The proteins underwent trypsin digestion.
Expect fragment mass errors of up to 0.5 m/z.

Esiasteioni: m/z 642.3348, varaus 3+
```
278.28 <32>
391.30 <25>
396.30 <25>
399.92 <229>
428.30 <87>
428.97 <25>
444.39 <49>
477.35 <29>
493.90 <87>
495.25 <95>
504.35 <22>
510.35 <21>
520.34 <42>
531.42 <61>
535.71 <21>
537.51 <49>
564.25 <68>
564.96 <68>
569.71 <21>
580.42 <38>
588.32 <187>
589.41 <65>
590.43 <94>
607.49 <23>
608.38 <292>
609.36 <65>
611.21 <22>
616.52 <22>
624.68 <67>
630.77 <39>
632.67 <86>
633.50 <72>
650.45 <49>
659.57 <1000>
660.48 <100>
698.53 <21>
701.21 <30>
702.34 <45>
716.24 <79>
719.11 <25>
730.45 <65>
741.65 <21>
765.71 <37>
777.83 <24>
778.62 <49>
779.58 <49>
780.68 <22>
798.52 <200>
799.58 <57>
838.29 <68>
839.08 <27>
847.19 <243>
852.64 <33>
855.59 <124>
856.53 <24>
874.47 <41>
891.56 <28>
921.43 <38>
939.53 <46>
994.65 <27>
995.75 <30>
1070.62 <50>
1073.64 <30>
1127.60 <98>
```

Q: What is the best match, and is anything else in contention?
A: TMYVIPFSMGPLGSP(+15.99)LAK
P(correct): 0.99

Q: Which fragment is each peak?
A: y13++ = 659.57; b5 = 608.38; y16++ = 847.19; y8++ = 399.92; y8 = 798.52; y6 = 588.32; y9 = 855.59; b10 = 1127.60; b4 = 495.25; b5-H2O = 590.43; y9++ = 428.30; y10++ = 493.90; b5 M+1 = 609.36; y6 M+1 = 589.41; y5 = 531.42; y8 M+1 = 799.58; b9 = 1070.62; y11++ = 537.51; y4 = 444.39; b8 = 939.53; b7 = 852.64; y11 = 1073.64; b3 = 396.30; y9 M+1 = 856.53

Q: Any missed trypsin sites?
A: No, none.